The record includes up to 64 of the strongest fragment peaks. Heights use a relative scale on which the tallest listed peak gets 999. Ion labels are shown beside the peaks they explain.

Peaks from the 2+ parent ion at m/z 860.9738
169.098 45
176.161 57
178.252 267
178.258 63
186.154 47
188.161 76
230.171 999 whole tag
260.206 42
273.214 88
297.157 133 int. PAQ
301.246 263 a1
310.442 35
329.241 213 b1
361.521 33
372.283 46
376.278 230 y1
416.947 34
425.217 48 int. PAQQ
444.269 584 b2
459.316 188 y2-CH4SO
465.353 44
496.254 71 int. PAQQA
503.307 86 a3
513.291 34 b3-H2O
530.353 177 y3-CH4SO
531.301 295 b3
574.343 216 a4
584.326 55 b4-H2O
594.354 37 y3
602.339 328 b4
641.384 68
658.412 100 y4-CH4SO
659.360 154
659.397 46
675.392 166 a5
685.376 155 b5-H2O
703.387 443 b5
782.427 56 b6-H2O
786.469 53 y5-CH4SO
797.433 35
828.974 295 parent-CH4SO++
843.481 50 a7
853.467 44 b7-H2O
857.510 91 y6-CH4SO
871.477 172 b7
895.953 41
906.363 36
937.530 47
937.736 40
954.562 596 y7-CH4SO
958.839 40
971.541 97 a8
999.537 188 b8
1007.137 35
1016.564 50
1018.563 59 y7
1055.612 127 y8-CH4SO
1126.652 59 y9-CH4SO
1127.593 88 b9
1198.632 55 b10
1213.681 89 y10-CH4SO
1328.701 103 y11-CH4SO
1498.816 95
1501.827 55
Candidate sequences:
1. (+229.16)-VDSATPAQQAM(+15.99)K(+229.16), 99%
Modifications: a TMT 6/10/11-plex tag on the N-terminus, oxidation on M11 and a TMT 6/10/11-plex tag on K12 | Monoisotopic mass: 1719.9231 Da | Error: +5.8 ppm | Matched intensity: 81% | Bonds covered: 10 of 11 | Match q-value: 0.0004 | Protein match: Peptidase U32 (Dhaf_0229, B8G0M8) | Location: 455-466 | Protein's organism: Desulfitobacterium hafniense | Precursor neutral mass: 1719.933 Da | Order not shown by the fragments: P6-A7

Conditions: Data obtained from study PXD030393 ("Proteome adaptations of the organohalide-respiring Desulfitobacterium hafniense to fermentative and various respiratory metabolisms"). The material is from Desulfitobacterium hafniense DCB-2. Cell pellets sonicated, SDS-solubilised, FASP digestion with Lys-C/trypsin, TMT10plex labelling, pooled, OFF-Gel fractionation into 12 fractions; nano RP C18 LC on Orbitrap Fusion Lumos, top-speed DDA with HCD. Experimental condition: strain: DCB-2; material: cells; extract: OFF-Gel peptide fraction; fraction: 07. Digestion: trypsin. Spectra were recorded on Orbitrap Fusion Lumos using HCD fragmentation.